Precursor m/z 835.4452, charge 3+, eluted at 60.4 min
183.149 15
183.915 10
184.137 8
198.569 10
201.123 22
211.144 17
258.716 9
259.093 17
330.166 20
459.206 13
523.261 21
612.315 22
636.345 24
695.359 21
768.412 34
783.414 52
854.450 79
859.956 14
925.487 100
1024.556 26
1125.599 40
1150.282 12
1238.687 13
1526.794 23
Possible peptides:
  SLEEPLVPIGC(+57.02)ALTVAAFINAYR (confidence 99%)
Modifications: carbamidomethylation on C11 | Elemental formula: C114H182N28O33S | Calculated mass: 2503.3145 Da | Error: -0.3 ppm | Explained intensity: 85% | From protein: HIG1 domain-containing protein (CTHT_0048130, G0SAX4) | Protein's organism: Chaetomium thermophilum | Observed mass: 2503.314 Da | Residues the ladder does not order: S1-L2, P5-V7, P8-A12, N20-R23
Ions assigned: 925.487 = y8, 854.450 = y7, 783.414 = y6, 1125.599 = y10, 768.412 = b7, 1024.556 = y9, 636.345 = y5, 201.123 = b2, 612.315 = internal PIGC(+57.02)AL, 523.261 = y4, 330.166 = b3, 259.093 = internal EE, 211.144 = internal PL, 183.149 = internal PL-CO, 859.956 = y16-H2O^2, 459.206 = b4, 1238.687 = y11

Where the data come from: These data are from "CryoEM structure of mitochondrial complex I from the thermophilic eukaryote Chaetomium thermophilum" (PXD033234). The analysed material came from Thermochaetoides thermophila. Sample details: material: purified mitochondrial complex I. The digestion used trypsin. Instrument and fragmentation method: Orbitrap Fusion Lumos, HCD.